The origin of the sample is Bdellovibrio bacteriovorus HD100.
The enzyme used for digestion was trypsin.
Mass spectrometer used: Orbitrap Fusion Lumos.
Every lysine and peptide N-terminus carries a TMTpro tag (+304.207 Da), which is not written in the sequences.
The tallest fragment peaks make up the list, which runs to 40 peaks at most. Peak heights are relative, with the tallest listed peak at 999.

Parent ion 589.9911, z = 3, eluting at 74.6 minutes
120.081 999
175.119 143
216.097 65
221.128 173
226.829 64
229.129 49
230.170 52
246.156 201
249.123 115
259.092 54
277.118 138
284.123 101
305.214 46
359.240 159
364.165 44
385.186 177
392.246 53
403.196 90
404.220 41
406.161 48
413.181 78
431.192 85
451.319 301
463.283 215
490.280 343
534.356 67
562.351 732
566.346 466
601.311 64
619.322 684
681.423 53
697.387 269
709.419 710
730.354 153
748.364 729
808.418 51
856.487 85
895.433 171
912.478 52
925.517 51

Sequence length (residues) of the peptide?
Residue count: 10.

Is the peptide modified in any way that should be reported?
No modifications to list.

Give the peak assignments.
y1+ 451.319 | y2+ 566.346 | y3+ 697.387 | y5+ 912.478 | b1+ 392.246 | b2+ 463.283 | b3+ 562.351 | b4+ 709.419 | b5+ 856.487 | y4-NH3+ 808.418 | y4-H2O++ 404.220 | b6-H2O+ 925.517 | a3+ 534.356 | a4+ 681.423 | int SQ 216.097 | imm F 120.081 | intact tag 305.214

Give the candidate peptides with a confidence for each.
  SAVFFSQMDK - 99%